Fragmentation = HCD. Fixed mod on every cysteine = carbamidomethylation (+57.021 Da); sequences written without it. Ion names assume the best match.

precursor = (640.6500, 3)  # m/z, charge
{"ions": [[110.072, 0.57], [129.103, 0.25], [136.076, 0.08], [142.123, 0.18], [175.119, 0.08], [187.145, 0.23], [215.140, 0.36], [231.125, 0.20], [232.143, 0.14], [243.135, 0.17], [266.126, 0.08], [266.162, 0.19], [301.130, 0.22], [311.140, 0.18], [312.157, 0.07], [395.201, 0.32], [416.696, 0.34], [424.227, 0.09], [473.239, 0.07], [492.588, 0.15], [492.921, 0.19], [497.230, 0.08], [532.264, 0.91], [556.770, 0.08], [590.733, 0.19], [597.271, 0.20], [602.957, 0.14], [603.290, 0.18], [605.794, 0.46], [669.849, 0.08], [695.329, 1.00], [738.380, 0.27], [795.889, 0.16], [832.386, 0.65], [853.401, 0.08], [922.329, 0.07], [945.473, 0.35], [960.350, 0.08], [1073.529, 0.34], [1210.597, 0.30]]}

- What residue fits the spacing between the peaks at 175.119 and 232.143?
  They sit 57.024 apart, and that matches glycine (G) (residue mass 57.021).

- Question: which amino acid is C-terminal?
  Arginine (R)

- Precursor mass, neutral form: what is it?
  That works out to 1918.928 Da: (m/z − 1.00728) × 3.

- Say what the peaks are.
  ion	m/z
y5	695.329
y4	532.264
y6	832.386
immonium H	110.072
y9++	605.794
b2	215.140
y7	945.473
y8	1073.529
y6++	416.696
y3	395.201
y9	1210.597
y11++	738.380
a2	187.145
HY internal	301.130
HK internal	266.162
y14+++ isotope	603.290
y12++	795.889
y14+++	602.957
y2	232.143
y10++	669.849
immonium Y	136.076
HQ internal	266.126
y13++	853.401
y1	175.119
b3-H2O	312.157
y7++	473.239

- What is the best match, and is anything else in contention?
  {"ITDDHKHQIHYHYGR": 0.99}